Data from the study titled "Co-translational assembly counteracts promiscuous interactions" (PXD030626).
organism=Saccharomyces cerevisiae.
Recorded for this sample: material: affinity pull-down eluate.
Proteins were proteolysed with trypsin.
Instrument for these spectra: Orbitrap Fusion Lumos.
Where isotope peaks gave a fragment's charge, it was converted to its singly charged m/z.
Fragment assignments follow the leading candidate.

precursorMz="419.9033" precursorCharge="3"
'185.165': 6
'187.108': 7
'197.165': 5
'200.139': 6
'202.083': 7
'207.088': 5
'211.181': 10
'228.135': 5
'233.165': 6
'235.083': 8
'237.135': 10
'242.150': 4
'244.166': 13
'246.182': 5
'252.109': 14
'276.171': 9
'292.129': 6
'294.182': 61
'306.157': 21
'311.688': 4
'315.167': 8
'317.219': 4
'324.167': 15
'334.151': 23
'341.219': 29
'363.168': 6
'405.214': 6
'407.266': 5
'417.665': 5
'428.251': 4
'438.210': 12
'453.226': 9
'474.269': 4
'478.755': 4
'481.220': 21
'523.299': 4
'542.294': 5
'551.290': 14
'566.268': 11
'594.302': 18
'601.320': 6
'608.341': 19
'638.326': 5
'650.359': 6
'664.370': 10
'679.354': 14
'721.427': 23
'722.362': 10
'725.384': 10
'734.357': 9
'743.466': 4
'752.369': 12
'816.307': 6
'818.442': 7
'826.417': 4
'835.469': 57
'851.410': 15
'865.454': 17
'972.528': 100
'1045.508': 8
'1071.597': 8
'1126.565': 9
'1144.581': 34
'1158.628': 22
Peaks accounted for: 187.108 (b2), 276.171 (y2-H2O), 294.182 (y2), 306.157 (int(SVH-H2O)), 315.167 (int(NLS)), 324.167 (int(SVH)), 407.266 (y3), 428.251 (int(LSNI)), 438.210 (int(SVHN)), 608.341 (y5), 650.359 (b6), 721.427 (y6), 818.442 (y7-NH3), 835.469 (y7), 972.528 (y8), 1071.597 (y9), 1158.628 (y10)
Best candidate: VSVHNLSNIFK (0.99)
PTMs: none
Elemental formula: C57H92N16O16
Precursor error: +0.3 ppm
Explained intensity: 46%
Cleavages seen: 8 of 10
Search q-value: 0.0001
Order not shown by the fragments: S7-N8, F10-K11